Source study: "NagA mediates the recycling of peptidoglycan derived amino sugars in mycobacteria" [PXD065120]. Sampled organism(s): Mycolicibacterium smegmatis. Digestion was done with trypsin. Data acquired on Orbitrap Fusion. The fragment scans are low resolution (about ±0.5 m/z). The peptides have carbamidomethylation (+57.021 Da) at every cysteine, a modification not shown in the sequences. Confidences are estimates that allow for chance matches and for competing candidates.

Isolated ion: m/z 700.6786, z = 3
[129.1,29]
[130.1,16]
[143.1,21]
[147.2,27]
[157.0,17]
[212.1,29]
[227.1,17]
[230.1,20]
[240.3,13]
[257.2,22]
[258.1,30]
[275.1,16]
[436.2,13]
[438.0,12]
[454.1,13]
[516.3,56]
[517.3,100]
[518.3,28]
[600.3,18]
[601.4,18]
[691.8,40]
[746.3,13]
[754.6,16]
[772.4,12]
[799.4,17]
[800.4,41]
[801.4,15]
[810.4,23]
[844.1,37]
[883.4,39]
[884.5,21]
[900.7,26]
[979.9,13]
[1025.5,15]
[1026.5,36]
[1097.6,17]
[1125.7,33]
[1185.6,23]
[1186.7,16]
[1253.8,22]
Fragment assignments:
129.1  y1-18
143.1  b2
147.2  y1
212.1  b3-18
230.1  b3
436.2  y4
600.3  b7
810.4  y7
844.1  y15^2
900.7  y16^2
979.9  y18^2
Leading candidate: AASALDANHPDKVTLCAM[Oxidation]AK
Confidence: good
Other contenders: none close
Modified residues: oxidation on M18
Calculated mass: 2099.0140 Da
Precursor error: +0.0 ppm
Bonds covered: 8 of 19
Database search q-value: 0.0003
Protein match: Acyl-CoA dehydrogenase (fadE9, I7G5S1)
Position in protein: 302-321